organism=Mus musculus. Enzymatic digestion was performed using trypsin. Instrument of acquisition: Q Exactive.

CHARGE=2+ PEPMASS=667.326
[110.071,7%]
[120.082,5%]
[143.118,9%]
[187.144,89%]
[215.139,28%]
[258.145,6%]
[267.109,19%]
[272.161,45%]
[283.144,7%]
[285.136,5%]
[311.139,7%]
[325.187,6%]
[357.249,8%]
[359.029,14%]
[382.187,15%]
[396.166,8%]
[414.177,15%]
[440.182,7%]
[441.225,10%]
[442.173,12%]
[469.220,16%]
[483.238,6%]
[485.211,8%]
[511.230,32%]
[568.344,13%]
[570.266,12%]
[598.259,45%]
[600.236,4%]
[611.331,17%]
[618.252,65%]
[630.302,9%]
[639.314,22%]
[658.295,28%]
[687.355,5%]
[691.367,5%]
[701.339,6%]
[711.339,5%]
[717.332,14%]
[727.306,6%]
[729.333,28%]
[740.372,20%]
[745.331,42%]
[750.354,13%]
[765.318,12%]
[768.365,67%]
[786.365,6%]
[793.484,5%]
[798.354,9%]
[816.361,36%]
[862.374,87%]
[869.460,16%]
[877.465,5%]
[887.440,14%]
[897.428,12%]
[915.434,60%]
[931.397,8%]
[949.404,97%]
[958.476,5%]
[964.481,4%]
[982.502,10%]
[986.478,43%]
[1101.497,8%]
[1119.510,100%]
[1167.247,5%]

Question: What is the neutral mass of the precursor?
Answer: 1332.637 Da, where the mass equals 2 times (m/z − 1.00728).

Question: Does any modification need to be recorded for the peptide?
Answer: Modifications to report: none.

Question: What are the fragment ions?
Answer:
1119.510  y10
949.404  y8
187.144  a2
862.374  y7
618.252  y5
272.161  b3
511.230  internal PFHE
215.139  b2
658.295  internal PFHEF
729.333  internal PFHEFA
267.109  internal HE
469.220  internal SPFH
414.177  internal FHE
382.187  internal PFH
765.318  y6
982.502  b9
396.166  internal FHE-H2O
931.397  y8-H2O
485.211  internal HEFA
1101.497  y10-H2O
110.071  Imm-H
258.145  internal GIS
285.136  internal FH
120.082  Imm-F
600.236  y5-H2O
964.481  b9-H2O

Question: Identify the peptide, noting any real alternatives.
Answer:
1) TLGISPFHEFAD | near certain

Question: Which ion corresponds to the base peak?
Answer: The signal at m/z 1119.510 is annotated y10: the last 10 residues (GISPFHEFAD), charge 1+.